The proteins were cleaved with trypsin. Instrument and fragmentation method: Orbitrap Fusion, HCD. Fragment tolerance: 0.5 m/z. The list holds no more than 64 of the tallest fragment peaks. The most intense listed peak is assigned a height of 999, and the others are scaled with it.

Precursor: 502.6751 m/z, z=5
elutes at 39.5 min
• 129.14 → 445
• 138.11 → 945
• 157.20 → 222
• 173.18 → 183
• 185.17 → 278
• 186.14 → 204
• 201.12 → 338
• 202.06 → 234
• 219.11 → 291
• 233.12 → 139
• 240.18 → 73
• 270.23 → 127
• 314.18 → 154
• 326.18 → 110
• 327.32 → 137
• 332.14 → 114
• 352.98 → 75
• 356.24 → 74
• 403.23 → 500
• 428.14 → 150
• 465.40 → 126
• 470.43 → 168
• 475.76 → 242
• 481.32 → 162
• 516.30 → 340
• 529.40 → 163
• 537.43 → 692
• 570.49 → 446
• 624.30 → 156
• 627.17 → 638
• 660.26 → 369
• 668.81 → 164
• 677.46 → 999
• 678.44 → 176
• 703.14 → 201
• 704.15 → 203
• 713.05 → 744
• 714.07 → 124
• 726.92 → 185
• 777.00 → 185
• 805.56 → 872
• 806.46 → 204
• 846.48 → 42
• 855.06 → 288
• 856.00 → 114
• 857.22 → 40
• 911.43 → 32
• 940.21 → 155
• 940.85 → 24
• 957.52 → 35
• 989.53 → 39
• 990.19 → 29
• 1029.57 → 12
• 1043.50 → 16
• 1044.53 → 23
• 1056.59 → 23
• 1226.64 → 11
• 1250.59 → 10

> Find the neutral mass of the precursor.
Evaluating 5 × (m/z − 1.00728) gives 2508.339 Da.

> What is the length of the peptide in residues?
24 residues long.

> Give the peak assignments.
y5 516.30, y6++ 327.32, y9 1043.50, y12++ 677.46, y13++ 713.05, y13+++ 475.76, y14++ 777.00, y15++ 805.56, y15+++ 537.43, y16++ 855.06, y17++ 911.43, y18++ 940.21, y19++ 989.53, y19+++ 660.26, y21+++ 726.92, b2 219.11, b3 332.14, b10 957.52, y1-H2O 157.20, b2-H2O 201.12, b3-H2O 314.18, y4 or b4 403.23, y18+++ or b13++ 627.17, y20+++ or b20+++ 703.14

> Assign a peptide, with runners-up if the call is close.
AM[+15.9949]LAEVGLVGKAPGRYNLHLGGNR (99%)

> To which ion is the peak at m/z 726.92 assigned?
The ion y21+++ accounts for m/z 726.92: the last 21 residues (AEVGLVGKAPGRYNLHLGGNR), charge 3+.